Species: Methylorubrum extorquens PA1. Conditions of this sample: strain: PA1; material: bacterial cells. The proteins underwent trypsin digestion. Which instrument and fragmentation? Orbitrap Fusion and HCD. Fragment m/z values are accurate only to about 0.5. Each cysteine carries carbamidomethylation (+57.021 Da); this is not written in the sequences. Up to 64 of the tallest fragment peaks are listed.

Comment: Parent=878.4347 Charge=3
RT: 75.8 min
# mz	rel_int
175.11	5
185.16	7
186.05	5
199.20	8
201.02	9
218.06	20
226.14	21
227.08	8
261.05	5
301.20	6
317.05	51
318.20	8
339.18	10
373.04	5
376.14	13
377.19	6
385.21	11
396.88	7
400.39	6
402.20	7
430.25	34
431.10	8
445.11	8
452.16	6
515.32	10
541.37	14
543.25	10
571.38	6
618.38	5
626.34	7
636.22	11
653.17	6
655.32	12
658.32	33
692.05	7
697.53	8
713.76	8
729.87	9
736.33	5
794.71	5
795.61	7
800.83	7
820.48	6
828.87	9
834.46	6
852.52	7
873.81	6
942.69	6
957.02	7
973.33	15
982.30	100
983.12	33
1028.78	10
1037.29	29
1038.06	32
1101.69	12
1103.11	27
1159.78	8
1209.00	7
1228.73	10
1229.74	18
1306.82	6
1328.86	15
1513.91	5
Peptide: GCVILQPYDMEVGAGTFHPATTLR
Probability: 99%
Chemical formula: C116H181N31O35S2
Theoretical neutral mass: 2632.2778 Da
Intensity explained: 41%
Order not fixed by the main ion series: G1-C2, P7-V12, G13-H18, P19-L23
Marked peaks: 175.11 = y1, 658.32 = y6, 1228.73 = y12, 982.30 = y18 2+, 218.06 = b2, 317.05 = b3, 430.25 = b4, 543.25 = b5, 201.02 = b2-NH3, 402.20 = a4, 515.32 = a5, 655.32 = y13-H2O 2+ or y18 3+, 1037.29 = b19 2+ or y19-H2O 2+, 431.10 = b4 isotope